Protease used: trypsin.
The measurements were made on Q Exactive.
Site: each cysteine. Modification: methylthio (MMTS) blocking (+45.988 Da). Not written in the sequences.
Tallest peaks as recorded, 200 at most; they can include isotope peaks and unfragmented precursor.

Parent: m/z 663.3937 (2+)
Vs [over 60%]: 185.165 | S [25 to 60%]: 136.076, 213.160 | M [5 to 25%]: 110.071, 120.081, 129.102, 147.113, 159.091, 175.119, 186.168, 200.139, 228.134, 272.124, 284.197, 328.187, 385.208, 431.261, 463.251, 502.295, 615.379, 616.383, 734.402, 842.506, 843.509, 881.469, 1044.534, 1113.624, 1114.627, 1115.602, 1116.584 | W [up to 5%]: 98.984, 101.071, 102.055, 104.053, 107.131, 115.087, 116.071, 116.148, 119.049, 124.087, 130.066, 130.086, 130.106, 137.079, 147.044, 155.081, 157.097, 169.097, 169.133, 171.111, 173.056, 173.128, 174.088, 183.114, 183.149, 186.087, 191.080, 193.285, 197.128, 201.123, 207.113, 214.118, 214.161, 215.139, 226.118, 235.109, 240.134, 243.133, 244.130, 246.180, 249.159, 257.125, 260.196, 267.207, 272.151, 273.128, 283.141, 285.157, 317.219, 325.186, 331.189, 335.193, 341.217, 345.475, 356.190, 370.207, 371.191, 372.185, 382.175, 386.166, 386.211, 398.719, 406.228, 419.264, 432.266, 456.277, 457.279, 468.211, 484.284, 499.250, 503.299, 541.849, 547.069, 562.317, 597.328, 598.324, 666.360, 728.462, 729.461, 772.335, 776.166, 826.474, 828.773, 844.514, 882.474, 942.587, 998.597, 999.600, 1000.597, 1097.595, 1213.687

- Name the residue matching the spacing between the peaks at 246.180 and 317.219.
  Between the peaks lies a gap of 71.039, matching alanine (A), for which the residue mass is 71.037.

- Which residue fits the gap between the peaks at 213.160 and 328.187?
  Peak-to-peak difference 115.027; matches asparagine (N) with deamidation, residue mass 115.027.

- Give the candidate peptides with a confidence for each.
  * IVN[Deamidated]GVNILANAVK, 99%

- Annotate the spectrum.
  - 129.102: y1-H2O
- 130.086: y1-NH3
- 130.106: y1-H2O+i
- 147.113: y1
- 157.097: int(GV)
- 171.111: int(AV)
- 173.056: int(N[Deamidated]G)
- 185.165: a2
- 186.087: int(AN)
- 186.168: a2+i
- 200.139: int(NI-CO)
- 213.160: b2
- 214.118: int(VN)
- 214.161: b2+i
- 228.134: int(NI)
- 246.180: y2
- 257.125: int(ANA)
- 272.124: int(VN[Deamidated]G)
- 273.128: int(VN[Deamidated]G)+i
- 285.157: int(NAV)
- 317.219: y3
- 328.187: b3
- 341.217: int(NIL)
- 356.190: int(ANAV)
- 370.207: int(LANA)
- 371.191: int(VN[Deamidated]GV)
- 385.208: b4
- 386.166: int(N[Deamidated]GVN)
- 386.211: b4+i
- 431.261: y4
- 432.266: y4+i
- 502.295: y5
- 503.299: y5+i
- 598.324: b6
- 615.379: y6
- 616.383: y6+i
- 728.462: y7
- 729.461: y7+i
- 842.506: y8
- 843.509: y8+i
- 844.514: y8+2i
- 998.597: y10
- 999.600: y10+i
- 1000.597: y10+2i
- 1113.624: y11
- 1114.627: y11+i

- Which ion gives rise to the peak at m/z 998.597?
  It is y10 at m/z 998.597: the last 10 residues (GVNILANAVK), charge 1+.